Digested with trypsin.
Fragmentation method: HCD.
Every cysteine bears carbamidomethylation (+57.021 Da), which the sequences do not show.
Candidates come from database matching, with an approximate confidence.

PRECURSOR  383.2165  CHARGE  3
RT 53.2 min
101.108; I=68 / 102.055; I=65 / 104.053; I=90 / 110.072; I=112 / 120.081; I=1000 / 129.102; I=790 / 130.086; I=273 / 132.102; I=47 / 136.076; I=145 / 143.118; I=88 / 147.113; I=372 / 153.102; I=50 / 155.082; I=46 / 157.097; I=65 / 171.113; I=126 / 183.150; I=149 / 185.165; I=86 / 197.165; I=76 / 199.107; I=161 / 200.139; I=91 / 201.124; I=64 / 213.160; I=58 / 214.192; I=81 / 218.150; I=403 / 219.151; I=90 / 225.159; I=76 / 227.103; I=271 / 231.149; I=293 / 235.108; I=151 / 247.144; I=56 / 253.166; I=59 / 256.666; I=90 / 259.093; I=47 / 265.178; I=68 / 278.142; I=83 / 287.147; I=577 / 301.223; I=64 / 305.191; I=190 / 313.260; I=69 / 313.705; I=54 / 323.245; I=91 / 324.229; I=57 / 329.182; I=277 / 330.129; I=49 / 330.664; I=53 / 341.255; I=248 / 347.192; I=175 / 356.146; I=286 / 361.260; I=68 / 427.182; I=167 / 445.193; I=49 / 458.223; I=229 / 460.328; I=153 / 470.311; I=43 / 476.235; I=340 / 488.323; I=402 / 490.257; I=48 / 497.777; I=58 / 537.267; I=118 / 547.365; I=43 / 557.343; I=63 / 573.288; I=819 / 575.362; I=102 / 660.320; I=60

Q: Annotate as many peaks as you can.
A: y1 at 147.113, y2 at 218.150, y3 at 347.192, y4 at 476.235, y5 at 573.288, y5^2 at 287.147, y6 at 660.320, y6^2 at 330.664, b3 at 341.255, b4 at 488.323, y1-H2O at 129.102, y1-NH3 at 130.086, y2-H2O at 200.139, y2-NH3 at 201.124, y3-H2O at 329.182, y4-H2O at 458.223, y5-H2O^2 at 278.142, b2-NH3 at 225.159, b3-H2O at 323.245, b3-NH3 at 324.229, b4-H2O at 470.311, b5-H2O at 557.343, a1 at 101.108, a2 at 214.192, a3 at 313.260, a4 at 460.328, internal IV-CO at 185.165, internal PE-CO at 199.107, internal IV at 213.160, internal VF-CO at 219.151, internal PE at 227.103, internal FS at 235.108, internal VF at 247.144, internal EE at 259.093, internal EEA at 330.129, internal PEE at 356.146, internal PEEA at 427.182, Imm-E at 102.055, Imm-F at 120.081

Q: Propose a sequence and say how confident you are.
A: KIVFSPEEAK
Conf.: 0.99

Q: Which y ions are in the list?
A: y1, y2, y3, y4, y5 and y6.